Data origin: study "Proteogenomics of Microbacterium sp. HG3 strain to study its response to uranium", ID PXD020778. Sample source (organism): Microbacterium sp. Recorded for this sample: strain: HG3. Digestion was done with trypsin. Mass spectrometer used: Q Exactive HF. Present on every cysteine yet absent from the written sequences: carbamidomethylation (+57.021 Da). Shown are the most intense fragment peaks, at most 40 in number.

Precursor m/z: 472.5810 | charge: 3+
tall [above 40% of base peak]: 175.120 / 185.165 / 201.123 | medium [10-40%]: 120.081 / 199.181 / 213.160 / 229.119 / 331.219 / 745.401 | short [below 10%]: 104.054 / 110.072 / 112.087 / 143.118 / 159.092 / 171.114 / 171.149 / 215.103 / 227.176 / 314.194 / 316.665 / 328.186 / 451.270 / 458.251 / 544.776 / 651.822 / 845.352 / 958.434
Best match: IVDLLDDWDRR, probability 0.99
Chemical formula: C62H98N18O20
Precursor error: +0.5 ppm
Bond coverage: 6 of 10
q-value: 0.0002
Precursor neutral mass: 1414.721 Da
Order not fixed by the main ion series: L4-D7, W8-D9
Peak assignments:
185.17: a2
175.12: y1
201.12: int(DL-CO)
331.22: y2
229.12: int(DL)
199.18: int(LL-CO)
213.16: b2
112.09: imm R-NH3
328.19: b3
651.82: y10 2+
845.35: y6-NH3
958.43: y7-NH3
159.09: imm W
316.67: y4 2+
227.18: int(LL)
314.19: y2-NH3
544.78: y8 2+
215.10: int(VD)